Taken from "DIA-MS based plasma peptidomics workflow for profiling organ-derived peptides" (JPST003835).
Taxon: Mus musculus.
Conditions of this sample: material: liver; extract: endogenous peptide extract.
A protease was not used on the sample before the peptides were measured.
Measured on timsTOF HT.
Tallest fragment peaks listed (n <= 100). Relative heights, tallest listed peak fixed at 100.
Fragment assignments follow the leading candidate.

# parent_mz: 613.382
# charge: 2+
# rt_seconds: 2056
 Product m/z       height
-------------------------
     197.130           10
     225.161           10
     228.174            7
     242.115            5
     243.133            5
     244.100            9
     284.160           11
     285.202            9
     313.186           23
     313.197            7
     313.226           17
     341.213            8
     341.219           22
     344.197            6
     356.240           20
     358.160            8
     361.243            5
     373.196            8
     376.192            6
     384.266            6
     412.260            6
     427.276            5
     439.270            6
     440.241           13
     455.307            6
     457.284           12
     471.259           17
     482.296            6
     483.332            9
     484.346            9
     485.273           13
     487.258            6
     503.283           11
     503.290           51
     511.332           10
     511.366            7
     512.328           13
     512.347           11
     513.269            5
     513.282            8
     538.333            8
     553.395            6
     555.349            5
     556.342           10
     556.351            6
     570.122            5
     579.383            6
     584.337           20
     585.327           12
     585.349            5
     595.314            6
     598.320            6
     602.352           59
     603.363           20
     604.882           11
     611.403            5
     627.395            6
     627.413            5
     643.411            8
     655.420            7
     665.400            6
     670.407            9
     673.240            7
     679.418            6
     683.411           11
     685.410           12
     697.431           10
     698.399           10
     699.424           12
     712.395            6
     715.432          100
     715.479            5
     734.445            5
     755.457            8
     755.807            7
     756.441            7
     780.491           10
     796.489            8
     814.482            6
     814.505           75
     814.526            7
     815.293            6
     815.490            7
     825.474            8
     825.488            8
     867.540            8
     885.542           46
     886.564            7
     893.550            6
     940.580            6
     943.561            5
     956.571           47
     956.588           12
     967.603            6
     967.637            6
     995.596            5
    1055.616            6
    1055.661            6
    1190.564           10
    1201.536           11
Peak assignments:
243.133	y2-NH3+
313.186	AVAA internal
313.226	a4+
341.219	b4+
358.160	y3-NH3+
412.260	b5+
471.259	VKDQ internal
483.332	a6+
485.273	y4-H2O+
503.283	y4+
511.332	b6+
584.337	y5-H2O+
585.327	y5-NH3+
602.352	y5+
697.431	y6-H2O+
698.399	y6-NH3+
715.432	y6+
796.489	y7-H2O+
814.505	y7+
867.540	y8-H2O+
885.542	y8+
956.571	y9+
1055.661	y10+
Best match: VAVAAVIVKDQL
Est. probability: 99%
Lower-ranked matches: none found
Formula: C56H100N14O16
Monoisotopic mass: 1224.7442 Da
Order not shown by the fragments: V1-A2, K9-L12